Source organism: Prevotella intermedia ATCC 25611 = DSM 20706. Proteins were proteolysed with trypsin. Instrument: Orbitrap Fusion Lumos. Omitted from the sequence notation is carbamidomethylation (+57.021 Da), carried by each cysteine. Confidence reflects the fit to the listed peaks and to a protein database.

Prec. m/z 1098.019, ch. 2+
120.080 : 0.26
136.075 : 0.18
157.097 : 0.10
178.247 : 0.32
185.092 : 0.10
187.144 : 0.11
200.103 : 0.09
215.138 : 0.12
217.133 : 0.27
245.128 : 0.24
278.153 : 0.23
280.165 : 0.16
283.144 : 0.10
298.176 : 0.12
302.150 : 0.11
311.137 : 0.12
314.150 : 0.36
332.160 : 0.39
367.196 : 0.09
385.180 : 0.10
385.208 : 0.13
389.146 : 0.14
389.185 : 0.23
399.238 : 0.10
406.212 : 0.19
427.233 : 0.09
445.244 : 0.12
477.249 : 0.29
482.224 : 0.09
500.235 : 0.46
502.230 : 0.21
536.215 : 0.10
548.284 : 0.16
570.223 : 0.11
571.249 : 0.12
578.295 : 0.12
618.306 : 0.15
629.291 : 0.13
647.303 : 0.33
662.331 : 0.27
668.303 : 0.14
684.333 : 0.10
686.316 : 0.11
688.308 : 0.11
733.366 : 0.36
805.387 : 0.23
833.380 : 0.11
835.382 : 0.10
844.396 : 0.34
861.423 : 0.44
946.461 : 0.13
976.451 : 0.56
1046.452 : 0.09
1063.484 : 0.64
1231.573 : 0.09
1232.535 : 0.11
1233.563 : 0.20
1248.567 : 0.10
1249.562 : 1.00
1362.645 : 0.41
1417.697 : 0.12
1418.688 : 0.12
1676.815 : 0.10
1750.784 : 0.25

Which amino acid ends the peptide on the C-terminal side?
Lysine, K.

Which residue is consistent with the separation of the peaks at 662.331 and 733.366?
The gap equals 71.035 and corresponds to alanine (A), which has a residue mass of 71.037.

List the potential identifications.
FPSISDWIWSN[Deamidated]QANAAQMK
Est. probability: 95%

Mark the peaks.
278.153 [y2], 406.212 [y3], 477.249 [y4], 548.284 [y5], 662.331 [y6], 733.366 [y7], 861.423 [y8], 976.451 [y9], 1063.484 [y10], 1249.562 [y11], 1362.645 [y12], 1750.784 [y15], 245.128 [b2], 332.160 [b3], 445.244 [b4], 647.303 [b6], 833.380 [b7], 946.461 [b8], 389.185 [y3-NH3], 844.396 [y8-NH3], 1046.452 [y10-NH3], 1232.535 [y11-NH3], 314.150 [b3-H2O], 427.233 [b4-H2O], 629.291 [b6-H2O], 217.133 [a2], 805.387 [a7], 157.097 [internal PS-CO], 185.092 [internal PS], 200.103 [internal QA], 280.165 [internal PSI-H2O], 298.176 [internal PSI], 385.180 [internal QANA], 385.208 [internal PSIS], 389.146 [internal SDW], 500.235 [internal PSISD], 502.230 [internal ISDW], 686.316 [internal PSISDW], 120.080 [F immonium]